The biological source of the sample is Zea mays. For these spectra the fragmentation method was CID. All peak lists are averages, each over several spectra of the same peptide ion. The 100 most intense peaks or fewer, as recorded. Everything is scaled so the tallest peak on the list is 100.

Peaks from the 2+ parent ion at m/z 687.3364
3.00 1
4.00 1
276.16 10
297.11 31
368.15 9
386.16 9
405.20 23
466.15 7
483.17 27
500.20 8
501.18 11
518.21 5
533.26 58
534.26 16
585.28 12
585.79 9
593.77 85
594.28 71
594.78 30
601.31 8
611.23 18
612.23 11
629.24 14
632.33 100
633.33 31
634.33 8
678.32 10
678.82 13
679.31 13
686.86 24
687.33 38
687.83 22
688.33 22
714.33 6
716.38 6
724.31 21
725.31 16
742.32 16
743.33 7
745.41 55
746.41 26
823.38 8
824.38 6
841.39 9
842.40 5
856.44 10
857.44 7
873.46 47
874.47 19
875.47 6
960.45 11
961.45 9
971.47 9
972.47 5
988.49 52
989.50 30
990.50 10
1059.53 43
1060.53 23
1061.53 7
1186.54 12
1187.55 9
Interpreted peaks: y2 = 276.16, b3-H2O = 297.11, b4-H2O = 368.15, b4 = 386.16, y3 = 405.20, b5-H2O = 483.17, b5 = 501.18, y4 = 533.26, y4 M+1 = 534.26, b6-H2O = 611.23, b6-H2O M+1 = 612.23, b6 = 629.24, y5 = 632.33, y5 M+1 = 633.33, y5 M+2 = 634.33, precursor-H2O++ = 678.32, precursor-NH3++ = 678.82, precursor-NH3++ M+1 = 679.31, precursor++ = 687.33, precursor++ M+1 = 687.83, precursor++ M+2 = 688.33, a7 = 714.33, b7-H2O = 724.31, b7-H2O M+1 = 725.31, b7 = 742.32, b7 M+1 = 743.33, y6 = 745.41, y6 M+1 = 746.41, b8-H2O = 823.38, b8-H2O M+1 = 824.38, b8 = 841.39, b8 M+1 = 842.40, y7-NH3 = 856.44, y7-NH3 M+1 = 857.44, y7 = 873.46, y7 M+1 = 874.47, y7 M+2 = 875.47, y8-NH3 = 971.47, y8-NH3 M+1 = 972.47, y8 = 988.49, y8 M+1 = 989.50, y8 M+2 = 990.50, y9 = 1059.53, y9 M+1 = 1060.53, y9 M+2 = 1061.53
Assignment: EGQADQIVQETR, probability 0.99
Monoisotopic mass: 1372.6583 Da
Stretches of unproven order: E1-Q3, T11-R12